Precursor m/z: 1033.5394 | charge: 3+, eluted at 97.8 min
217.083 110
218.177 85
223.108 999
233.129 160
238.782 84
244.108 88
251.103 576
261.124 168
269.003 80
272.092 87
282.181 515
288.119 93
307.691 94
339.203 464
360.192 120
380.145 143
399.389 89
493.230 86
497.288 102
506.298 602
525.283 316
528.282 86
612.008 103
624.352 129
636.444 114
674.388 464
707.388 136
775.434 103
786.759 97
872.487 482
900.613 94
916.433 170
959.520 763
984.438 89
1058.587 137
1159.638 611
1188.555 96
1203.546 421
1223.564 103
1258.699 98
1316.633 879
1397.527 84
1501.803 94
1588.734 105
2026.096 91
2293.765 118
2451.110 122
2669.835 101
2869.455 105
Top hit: M(+15.99)FNHLSAVSEAIPALGWVTVSPTPAPYVK
Est. probability: 75%
Not ruled out: MFNH(+15.99)LSAVSEAIPALGWVTVSPTPAPYVK, probability 10%
Neutral mass: 3097.596 Da
Assigned peaks under the best match: 217.083 int SE; 233.129 int PY-CO; 244.108 int GW; 261.124 int PY; 282.181 int AIP; 288.119 int SEA; 339.203 int PALG; 360.192 int PYV; 493.230 b9-H2O 2+; 506.298 y4; 525.283 int PALGW; 528.282 int PAPYV; 624.352 int PALGWV; 674.388 y6; 775.434 y7; 872.487 y8; 916.433 b8; 959.520 y9; 1058.587 y10; 1159.638 y11; 1203.546 b11; 1258.699 y12; 1316.633 b12; 1501.803 y14

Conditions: Digestion: trypsin. Spectra from Q Exactive.